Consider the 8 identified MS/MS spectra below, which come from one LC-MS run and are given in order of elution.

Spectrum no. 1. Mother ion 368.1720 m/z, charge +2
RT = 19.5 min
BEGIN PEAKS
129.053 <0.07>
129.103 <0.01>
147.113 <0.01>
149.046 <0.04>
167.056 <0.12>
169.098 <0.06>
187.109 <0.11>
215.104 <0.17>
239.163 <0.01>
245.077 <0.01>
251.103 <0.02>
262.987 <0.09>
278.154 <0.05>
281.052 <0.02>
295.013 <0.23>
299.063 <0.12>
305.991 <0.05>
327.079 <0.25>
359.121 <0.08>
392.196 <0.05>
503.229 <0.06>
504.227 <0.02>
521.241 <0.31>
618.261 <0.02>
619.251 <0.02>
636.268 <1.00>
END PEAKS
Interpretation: VDENMK
Assignment confidence: near certain
Alternative assignments: none
Molecular formula: C29H50N8O12S; Calculated monoisotopic mass: 734.3269 Da
Peaks accounted for:
  636.268 y5
  521.241 y4
  215.104 b2
  187.109 a2
  359.121 int(DEN)
  503.229 y4-H2O
  278.154 y2
  392.196 y3
  618.261 y5-H2O
  245.077 int(DE)
  147.113 y1
  129.103 y1-H2O

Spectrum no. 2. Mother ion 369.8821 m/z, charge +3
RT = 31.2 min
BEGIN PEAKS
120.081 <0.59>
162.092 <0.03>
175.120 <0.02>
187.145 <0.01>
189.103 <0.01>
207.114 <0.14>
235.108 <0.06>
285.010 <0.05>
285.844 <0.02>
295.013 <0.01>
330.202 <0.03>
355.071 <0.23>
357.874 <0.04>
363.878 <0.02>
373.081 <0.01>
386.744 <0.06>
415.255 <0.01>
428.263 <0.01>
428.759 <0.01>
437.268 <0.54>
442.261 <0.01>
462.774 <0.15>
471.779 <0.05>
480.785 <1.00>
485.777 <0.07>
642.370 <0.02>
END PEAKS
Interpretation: FSTLTRNIR
Assignment confidence: near certain
Alternative assignments: none
Molecular formula: C48H82N16O14; Calculated monoisotopic mass: 1106.6196 Da
Peaks accounted for:
  480.785 y8(2+)
  120.081 Imm-F
  437.268 y7(2+)
  207.114 a2
  386.744 y6(2+)
  235.108 b2
  471.779 y8-H2O(2+)
  330.202 y5(2+)
  175.120 y1
  642.370 y5-NH3
  363.878 parent-H2O(3+)
  428.263 y7-H2O(2+)
  428.759 y7-NH3(2+)

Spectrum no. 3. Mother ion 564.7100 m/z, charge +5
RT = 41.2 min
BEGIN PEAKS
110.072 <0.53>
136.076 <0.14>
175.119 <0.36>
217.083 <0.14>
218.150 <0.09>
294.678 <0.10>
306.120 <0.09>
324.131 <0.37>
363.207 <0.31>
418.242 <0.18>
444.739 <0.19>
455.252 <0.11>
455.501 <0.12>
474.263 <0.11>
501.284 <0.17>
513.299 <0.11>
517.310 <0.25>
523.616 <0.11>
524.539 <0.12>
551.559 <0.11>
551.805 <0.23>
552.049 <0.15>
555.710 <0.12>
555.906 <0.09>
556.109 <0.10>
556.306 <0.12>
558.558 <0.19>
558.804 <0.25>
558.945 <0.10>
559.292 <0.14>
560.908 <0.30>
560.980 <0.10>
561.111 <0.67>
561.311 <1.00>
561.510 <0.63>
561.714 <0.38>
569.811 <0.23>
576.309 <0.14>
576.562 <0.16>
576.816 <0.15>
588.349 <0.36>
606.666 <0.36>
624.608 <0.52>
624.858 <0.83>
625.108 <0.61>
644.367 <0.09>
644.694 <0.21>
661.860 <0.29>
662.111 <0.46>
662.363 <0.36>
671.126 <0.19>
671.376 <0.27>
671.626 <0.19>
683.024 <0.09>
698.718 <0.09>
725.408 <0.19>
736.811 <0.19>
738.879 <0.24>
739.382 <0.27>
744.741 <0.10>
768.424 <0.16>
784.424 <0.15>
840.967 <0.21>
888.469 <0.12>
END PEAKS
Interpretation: HADHVRRHGILQFLHIYHAVKDR as its M+1 isotope
Assignment confidence: very likely
Alternative assignments: HADHVRRHGILQ[+0.9840]FLHIYHAVKDR [long shot]
The extra dalton could be deamidation or an isotope peak.
Molecular formula: C127H196N44O30; Calculated monoisotopic mass: 2817.5164 Da
Peaks accounted for for the leading candidate:
  561.311 parent-NH3(5+) isotope
  561.111 parent-NH3(5+)
  561.510 parent-NH3(5+) 2nd isotope
  110.072 Imm-H
  561.714 parent-NH3(5+) 3rd isotope
  324.131 b3
  175.119 y1
  588.349 y5
  606.666 b15(3+)
  363.207 y6(2+)
  560.908 parent-H2O(5+)
  517.310 y4
  569.811 y9(2+)
  840.967 b14(2+)
  725.408 y6
  444.739 y7(2+)
  418.242 y3
  501.284 y8(2+)
  784.424 b13(2+)
  136.076 Imm-Y
  888.469 y7
  474.263 b12(3+)
  294.678 y5(2+)
  560.980 b14(3+)
  644.367 b16(3+)
  698.718 b17(3+)
  306.120 b3-H2O

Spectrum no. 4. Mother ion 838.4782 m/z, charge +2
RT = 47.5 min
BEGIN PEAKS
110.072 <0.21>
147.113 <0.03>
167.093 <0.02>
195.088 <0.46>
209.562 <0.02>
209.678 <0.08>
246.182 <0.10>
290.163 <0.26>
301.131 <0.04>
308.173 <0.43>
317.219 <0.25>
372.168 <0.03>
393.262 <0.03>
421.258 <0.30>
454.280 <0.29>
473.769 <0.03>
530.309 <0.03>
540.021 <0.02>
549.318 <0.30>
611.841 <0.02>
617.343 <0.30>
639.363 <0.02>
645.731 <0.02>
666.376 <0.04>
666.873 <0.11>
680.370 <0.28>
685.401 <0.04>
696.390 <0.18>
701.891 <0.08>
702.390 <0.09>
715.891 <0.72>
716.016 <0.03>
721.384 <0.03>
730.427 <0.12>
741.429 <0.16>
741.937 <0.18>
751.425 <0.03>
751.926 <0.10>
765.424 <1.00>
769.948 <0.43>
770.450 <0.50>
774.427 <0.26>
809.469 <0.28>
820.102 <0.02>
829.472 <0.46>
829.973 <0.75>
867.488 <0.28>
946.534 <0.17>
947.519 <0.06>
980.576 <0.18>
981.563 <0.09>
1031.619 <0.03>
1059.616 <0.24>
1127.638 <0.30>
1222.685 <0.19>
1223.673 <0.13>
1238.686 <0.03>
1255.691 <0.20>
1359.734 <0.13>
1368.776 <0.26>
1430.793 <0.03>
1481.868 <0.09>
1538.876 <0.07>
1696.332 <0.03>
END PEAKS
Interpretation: HGILQFLHIYHAVK
Assignment confidence: near certain
Alternative assignments: none
Molecular formula: C81H122N22O17; Calculated monoisotopic mass: 1674.9358 Da
Peaks accounted for:
  765.424 b13(2+)
  829.973 parent-NH3(2+)
  715.891 b12(2+)
  770.450 y13(2+) isotope
  195.088 b2
  829.472 parent-H2O(2+)
  308.173 b3
  769.948 y13(2+)
  421.258 b4
  1127.638 y9
  549.318 b5
  617.343 y5
  454.280 y4
  867.488 y7
  680.370 b11(2+)
  809.469 b7
  1368.776 y11
  290.163 b3-H2O
  317.219 y3
  1059.616 b9
  110.072 Imm-H
  1255.691 y10
  1222.685 b10
  980.576 y8
  696.390 b6
  741.937 y12(2+) isotope
  946.534 b8
  741.429 y12(2+)
  1359.734 b11
  730.427 y6
  246.182 y2
  1481.868 y12
  1538.876 y13
  301.131 int(YH)
  147.113 y1
  1031.619 a9
  372.168 int(YHA)
  393.262 a4
  530.309 b9(2+)
  473.769 b8(2+)
  1238.686 y10-NH3
  167.093 a2
  611.841 b10(2+)

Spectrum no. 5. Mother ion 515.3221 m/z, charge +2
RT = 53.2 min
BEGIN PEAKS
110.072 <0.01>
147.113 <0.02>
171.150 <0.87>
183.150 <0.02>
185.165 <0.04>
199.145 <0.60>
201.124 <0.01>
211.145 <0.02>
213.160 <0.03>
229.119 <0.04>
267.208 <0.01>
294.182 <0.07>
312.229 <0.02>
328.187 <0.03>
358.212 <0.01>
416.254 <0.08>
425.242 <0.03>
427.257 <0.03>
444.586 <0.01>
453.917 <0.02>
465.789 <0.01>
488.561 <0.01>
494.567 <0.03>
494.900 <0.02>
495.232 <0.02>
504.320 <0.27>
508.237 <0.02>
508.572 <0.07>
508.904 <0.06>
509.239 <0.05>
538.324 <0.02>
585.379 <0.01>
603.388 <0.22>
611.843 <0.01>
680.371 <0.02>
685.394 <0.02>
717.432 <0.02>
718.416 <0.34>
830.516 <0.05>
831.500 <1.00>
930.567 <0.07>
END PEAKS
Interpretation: VVIN[+0.9840]VPIFK
Assignment confidence: near certain
Alternative assignments: none
Molecular formula: C51H84N10O12; Calculated monoisotopic mass: 1028.6270 Da
Peaks accounted for:
  831.500 y7
  171.150 a2
  199.145 b2
  718.416 y6
  504.320 y4
  603.388 y5
  416.254 y7(2+)
  930.567 y8
  294.182 y2
  185.165 int(VI-CO)
  229.119 int(IN[+0.9840])
  213.160 int(VI)
  328.187 int(VIN[+0.9840])
  427.257 b4
  425.242 int(IN[+0.9840]VP)
  147.113 y1
  312.229 b3
  211.145 int(PI)
  183.150 int(PI-CO)
  358.212 int(PIF)
  201.124 int(IN[+0.9840]-CO)
  465.789 y8(2+)

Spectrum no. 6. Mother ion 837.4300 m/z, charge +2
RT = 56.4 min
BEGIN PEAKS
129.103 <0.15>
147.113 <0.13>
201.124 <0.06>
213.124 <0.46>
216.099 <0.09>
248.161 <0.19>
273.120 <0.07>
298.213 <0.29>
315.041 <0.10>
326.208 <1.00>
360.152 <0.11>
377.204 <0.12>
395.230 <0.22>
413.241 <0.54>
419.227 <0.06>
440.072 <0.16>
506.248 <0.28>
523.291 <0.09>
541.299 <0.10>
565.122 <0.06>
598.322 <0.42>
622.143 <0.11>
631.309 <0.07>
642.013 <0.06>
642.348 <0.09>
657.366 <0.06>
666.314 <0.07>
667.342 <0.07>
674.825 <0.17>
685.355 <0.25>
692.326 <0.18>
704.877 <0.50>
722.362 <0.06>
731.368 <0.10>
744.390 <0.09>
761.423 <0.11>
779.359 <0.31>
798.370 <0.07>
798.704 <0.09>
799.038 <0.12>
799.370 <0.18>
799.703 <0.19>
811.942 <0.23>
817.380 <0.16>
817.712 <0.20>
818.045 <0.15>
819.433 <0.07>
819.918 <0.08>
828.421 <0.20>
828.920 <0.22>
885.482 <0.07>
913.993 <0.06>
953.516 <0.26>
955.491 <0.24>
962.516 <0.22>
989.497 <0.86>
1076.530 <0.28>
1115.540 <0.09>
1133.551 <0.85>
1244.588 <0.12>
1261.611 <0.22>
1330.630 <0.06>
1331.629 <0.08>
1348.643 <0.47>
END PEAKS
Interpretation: [+42.0106]-GLLSQGSPLSWEETK
Assignment confidence: near certain
Alternative assignments: none
Molecular formula: C74H116N18O26; Calculated monoisotopic mass: 1672.8308 Da
Peaks accounted for:
  326.208 b3
  989.497 y8
  1133.551 y10
  413.241 b4
  1348.643 y12
  213.124 b2
  598.322 b6
  779.359 y6
  298.213 a3
  1076.530 y9
  506.248 y4
  685.355 b7
  1261.611 y11
  395.230 b4-H2O
  828.920 parent-NH3(2+)
  828.421 parent-H2O(2+)
  248.161 y2
  692.326 y5
  674.825 y12(2+)
  129.103 y1-H2O
  147.113 y1
  377.204 y3
  1244.588 y11-NH3
  360.152 int(SQGS)
  541.299 b5
  731.368 y13(2+)
  523.291 b5-H2O
  216.099 int(SQ)
  1115.540 y10-H2O
  1331.629 y12-H2O isotope
  273.120 int(SQG)
  631.309 y11(2+)
  666.314 y12-NH3(2+)
  667.342 b7-H2O
  1330.630 y12-H2O
  722.362 y13-H2O(2+)
  201.124 int(LS)

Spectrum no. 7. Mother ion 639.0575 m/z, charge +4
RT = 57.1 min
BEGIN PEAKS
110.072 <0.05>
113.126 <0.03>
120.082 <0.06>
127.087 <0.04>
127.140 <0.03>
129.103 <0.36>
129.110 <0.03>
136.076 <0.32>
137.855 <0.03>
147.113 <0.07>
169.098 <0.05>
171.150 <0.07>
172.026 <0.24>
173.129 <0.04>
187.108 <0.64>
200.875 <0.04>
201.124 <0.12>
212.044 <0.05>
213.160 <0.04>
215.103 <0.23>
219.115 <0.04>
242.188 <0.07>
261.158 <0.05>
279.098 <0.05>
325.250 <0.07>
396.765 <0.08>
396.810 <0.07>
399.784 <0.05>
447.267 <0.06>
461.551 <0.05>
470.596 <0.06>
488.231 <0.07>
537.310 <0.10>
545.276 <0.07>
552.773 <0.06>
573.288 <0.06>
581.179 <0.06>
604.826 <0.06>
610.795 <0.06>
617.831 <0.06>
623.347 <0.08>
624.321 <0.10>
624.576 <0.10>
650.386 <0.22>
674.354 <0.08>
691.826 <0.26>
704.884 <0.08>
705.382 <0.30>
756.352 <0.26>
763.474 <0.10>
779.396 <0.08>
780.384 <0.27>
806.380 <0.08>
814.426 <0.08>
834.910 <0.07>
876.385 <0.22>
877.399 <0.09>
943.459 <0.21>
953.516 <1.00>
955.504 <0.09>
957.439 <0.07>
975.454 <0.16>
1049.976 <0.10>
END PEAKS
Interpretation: DVLKWGDEVEYMLVSFDHENK
Assignment confidence: very likely
Alternative assignments: none
Molecular formula: C115H169N27O37S; Calculated monoisotopic mass: 2552.1893 Da
Peaks accounted for:
  187.108 a2
  129.103 y1-H2O
  136.076 Imm-Y
  780.384 y19(3+)
  756.352 y12(2+)
  691.826 y11(2+)
  215.103 b2
  876.385 y7
  943.459 b8
  975.454 y8
  147.113 y1
  488.231 y8(2+)
  957.439 y8-H2O
  120.082 Imm-F
  261.158 y2
  461.551 y11(3+)
  110.072 Imm-H

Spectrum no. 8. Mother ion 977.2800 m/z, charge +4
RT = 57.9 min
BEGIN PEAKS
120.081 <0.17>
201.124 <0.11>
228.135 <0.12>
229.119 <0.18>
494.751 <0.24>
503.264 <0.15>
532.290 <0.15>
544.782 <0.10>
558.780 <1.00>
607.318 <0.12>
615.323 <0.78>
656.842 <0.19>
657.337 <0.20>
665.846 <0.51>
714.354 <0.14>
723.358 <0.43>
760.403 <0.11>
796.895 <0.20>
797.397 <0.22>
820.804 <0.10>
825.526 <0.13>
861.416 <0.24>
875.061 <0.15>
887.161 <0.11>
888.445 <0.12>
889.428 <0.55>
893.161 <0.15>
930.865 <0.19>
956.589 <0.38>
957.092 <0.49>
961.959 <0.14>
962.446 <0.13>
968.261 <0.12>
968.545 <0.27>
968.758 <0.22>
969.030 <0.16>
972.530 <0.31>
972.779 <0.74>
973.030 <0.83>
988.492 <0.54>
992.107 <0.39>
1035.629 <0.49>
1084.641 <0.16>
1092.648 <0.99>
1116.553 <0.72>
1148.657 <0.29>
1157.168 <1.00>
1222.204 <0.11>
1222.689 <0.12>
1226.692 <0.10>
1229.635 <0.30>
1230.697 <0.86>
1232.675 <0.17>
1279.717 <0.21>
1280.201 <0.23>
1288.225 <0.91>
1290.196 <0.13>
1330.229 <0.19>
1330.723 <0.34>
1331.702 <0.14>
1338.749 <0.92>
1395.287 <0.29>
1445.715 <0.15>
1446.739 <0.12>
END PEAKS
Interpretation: VEFRPMEVQLTDFENSAYVVFVVLLTRVILSYK as its M+1 isotope
Assignment confidence: very likely
Alternative assignments: none
Molecular formula: C183H286N42O50S; Calculated monoisotopic mass: 3904.0849 Da
Peaks accounted for:
  1157.168 y20(2+)
  558.780 b9(2+)
  1092.648 y19(2+)
  1338.749 y23(2+)
  1288.225 y22(2+)
  1230.697 y21(2+)
  973.030 parent-NH3(4+) isotope
  615.323 b10(2+)
  972.779 parent-NH3(4+)
  1116.553 b9
  889.428 b7
  988.492 b8
  665.846 b11(2+)
  957.092 y16(2+) isotope
  1035.629 y18(2+)
  723.358 b12(2+)
  992.107 y17(2+)
  956.589 y16(2+)
  1330.723 y23-NH3(2+) isotope
  972.530 parent-H2O(4+)
  1229.635 b10
  1148.657 y20-NH3(2+)
  1395.287 y24(2+)
  494.751 b8(2+)
  861.416 b14(2+)
  797.397 b13(2+) isotope
  796.895 b13(2+)
  657.337 b11-NH3(2+)
  656.842 b11-H2O(2+)
  1330.229 y23-NH3(2+)
  229.119 b2
  120.081 Imm-F
  875.061 y15(2+)
  532.290 b4
  1445.715 b12
  714.354 b12-H2O(2+)
  961.959 b16(2+)
  825.526 y14(2+)
  228.135 int(VQ)
  201.124 a2
  820.804 y21(3+)

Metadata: The biological source of the sample is Homo sapiens. The proteins were cleaved with trypsin. Peptides were fragmented with HCD.